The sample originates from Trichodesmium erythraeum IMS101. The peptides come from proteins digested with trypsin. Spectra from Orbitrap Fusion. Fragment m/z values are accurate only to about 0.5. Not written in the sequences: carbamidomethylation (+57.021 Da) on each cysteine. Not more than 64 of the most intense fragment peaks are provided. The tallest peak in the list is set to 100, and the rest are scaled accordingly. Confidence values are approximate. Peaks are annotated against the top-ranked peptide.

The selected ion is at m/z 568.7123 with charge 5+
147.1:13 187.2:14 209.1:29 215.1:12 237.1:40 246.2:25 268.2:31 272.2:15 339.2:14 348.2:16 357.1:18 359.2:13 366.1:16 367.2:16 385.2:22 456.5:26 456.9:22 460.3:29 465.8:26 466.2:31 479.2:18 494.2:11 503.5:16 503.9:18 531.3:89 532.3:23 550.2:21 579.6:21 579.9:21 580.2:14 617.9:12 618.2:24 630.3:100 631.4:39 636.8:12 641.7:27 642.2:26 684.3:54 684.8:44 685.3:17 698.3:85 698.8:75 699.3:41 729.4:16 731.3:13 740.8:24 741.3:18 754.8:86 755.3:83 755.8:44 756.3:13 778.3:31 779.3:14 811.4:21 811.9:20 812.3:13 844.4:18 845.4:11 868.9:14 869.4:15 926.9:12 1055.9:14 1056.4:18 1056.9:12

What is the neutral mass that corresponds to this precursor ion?
2838.525 Da; that is (m/z − 1.00728) times 5.

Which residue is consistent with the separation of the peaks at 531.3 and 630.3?
Gap of 99.0 observed, consistent with residue mass 99.1 for valine (V).

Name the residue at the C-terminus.
Lysine, written K.

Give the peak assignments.
y1 +K = 147.1, y2 +V = 246.2, y3 +L = 359.2, y4 +T = 460.3, y5 +A = 531.3, y6 +V = 630.3, y7 +V = 729.4, y8 +D = 844.4, y9^2 +S = 466.2, b2 +HV = 237.1, b3 +E = 366.1, b4 +I = 479.2, b5 +A = 550.2, b7 +LD = 778.3, b11^2 = 641.7, b12^2 +I = 698.3, b13^2 +I = 754.8, b14^2 +I = 811.4, b19^2 = 1055.9, b3-H2O = 348.2, a2 = 209.1, b15^2 or y24^3 = 868.9, y5 13C = 532.3, y6 13C = 631.4, b7 13C = 779.3, y8 13C = 845.4

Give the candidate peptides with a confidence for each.
HVEIALDHRPNIIIDDGSDVVATLVK, 99%